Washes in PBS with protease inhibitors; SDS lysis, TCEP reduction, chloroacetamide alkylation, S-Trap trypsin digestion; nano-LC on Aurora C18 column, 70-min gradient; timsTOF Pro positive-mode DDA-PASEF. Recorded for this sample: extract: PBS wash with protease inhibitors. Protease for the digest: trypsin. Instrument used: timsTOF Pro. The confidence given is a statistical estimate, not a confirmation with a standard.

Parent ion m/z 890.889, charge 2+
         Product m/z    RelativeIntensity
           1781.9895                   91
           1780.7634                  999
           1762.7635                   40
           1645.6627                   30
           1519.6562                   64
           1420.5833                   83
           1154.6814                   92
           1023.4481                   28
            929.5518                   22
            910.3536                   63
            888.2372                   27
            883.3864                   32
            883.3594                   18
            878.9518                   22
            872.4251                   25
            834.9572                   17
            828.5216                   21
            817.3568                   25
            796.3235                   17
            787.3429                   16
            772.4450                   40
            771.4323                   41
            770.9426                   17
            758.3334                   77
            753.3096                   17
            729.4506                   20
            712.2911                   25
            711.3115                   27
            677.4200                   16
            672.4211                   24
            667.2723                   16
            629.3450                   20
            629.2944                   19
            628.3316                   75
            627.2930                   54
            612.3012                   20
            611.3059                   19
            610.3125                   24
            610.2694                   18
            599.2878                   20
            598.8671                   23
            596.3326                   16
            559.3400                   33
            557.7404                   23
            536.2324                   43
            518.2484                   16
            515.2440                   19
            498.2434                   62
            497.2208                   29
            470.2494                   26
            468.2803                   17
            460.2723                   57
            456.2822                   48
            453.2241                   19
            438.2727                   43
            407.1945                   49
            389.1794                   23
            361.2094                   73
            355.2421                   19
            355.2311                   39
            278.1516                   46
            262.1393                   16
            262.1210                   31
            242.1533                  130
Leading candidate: FNVHEMLNEMEEMK [99%]
Modified residues: none | Calculated mass: 1779.7630 Da | Explained intensity: 54% | Backbone bonds with an ion: 12 of 13 | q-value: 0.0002 | Order not shown by the fragments: M13-K14
Matched peaks:
1780.7634: precursor
1420.5833: y11
758.3334: b6
1519.6562: y12
910.3536: y7
498.2434: b4
627.2930: b5
407.1945: y3
278.1516: y2
536.2324: y4
262.1210: b2
1023.4481: y8
470.2494: a4
817.3568: y13(2+)
389.1794: y3-H2O
599.2878: a5
610.2694: b5-NH3
796.3235: y6
667.2723: y5